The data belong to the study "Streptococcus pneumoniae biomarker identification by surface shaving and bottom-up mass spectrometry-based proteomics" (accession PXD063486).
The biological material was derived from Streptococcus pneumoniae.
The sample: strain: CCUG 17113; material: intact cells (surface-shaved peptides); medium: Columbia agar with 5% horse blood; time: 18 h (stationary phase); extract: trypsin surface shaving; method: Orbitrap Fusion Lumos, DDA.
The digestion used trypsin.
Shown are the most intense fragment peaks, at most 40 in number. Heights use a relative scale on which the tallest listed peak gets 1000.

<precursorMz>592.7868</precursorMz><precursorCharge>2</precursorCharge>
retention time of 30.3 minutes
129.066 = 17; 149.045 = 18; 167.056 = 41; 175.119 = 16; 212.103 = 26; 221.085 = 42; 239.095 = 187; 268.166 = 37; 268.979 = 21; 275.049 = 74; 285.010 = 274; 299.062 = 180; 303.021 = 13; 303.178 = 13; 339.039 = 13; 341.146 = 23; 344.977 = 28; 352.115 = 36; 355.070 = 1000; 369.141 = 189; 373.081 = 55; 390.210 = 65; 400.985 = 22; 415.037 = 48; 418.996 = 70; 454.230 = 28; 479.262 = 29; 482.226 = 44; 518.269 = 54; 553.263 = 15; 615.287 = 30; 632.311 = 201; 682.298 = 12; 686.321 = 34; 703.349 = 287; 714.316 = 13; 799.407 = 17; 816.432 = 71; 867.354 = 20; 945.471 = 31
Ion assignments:
y1 +R: 175.119
y2 +Q: 303.178
y3 +S: 390.210
y4 +Q: 518.269
y5 +N: 632.311
y6 +A: 703.349
y7 +L: 816.432
y8 +E: 945.471
b3 +(-17.03)-QQE: 369.141
b4 +L: 482.226
b5 +A: 553.263
y5-NH3: 615.287
y6-NH3: 686.321
y7-NH3: 799.407
b3-NH3: 352.115
a2: 212.103
a3: 341.146
a4: 454.230
Call: (-17.03)-QQELANQSQR (prob. 99%)
Elemental formula: C47H77N17O19
Error: +0.7 ppm
Share of listed intensity explained: 35%
Cleavages seen: 8 of 9
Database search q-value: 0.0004
Organism: Streptococcus pneumoniae